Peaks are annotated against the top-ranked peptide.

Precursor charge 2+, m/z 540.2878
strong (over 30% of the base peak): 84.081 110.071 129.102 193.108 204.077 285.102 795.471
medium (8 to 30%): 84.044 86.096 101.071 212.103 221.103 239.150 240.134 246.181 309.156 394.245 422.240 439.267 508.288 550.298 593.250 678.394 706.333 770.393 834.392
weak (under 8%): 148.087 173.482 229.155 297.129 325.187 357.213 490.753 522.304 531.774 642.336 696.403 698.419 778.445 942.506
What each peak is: 84.044 -> imm Q-NH3; 84.081 -> imm K-NH3; 86.096 -> imm L/I; 101.071 -> imm Q; 110.071 -> imm H; 212.103 -> int(PN); 221.103 -> b2-CH4SO; 229.155 -> y2-NH3; 246.181 -> y2; 285.102 -> b2; 297.129 -> b5++; 309.156 -> int(PPN); 325.187 -> int(PNL); 357.213 -> y3-NH3; 422.240 -> int(PPNL); 508.288 -> precursor-CH4SO++; 531.774 -> precursor-NH3++; 550.298 -> int(PPNLQ); 593.250 -> b5; 642.336 -> b6-CH4SO; 678.394 -> int(PPNLQK); 698.419 -> y6; 706.333 -> b6; 770.393 -> b7-CH4SO; 778.445 -> y7-NH3; 795.471 -> y7; 834.392 -> b7; 942.506 -> y8
ID: HM(ox)PPNLQKV
ID confidence: 99%
Other candidates: n/a
Elemental formula: C47H78N14O13S
Calculated mass: 1078.5594 Da
Error: +1.6 ppm
Backbone bonds with an ion: 6 of 8
From protein: DNA replication complex GINS protein SLD5 (GINS4, Q9BRT9)
Residues: 148-156
Taxon: Homo sapiens
Observed mass: 1078.561 Da
Residues the ladder does not order: P4-N5, K8-V9

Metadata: Organism of origin: Homo sapiens. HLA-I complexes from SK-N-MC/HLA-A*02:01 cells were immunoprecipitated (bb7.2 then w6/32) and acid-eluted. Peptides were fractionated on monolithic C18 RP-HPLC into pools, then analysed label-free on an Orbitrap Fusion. Protease digestion: not performed. Recorded with HCD fragmentation (instrument: Orbitrap Fusion).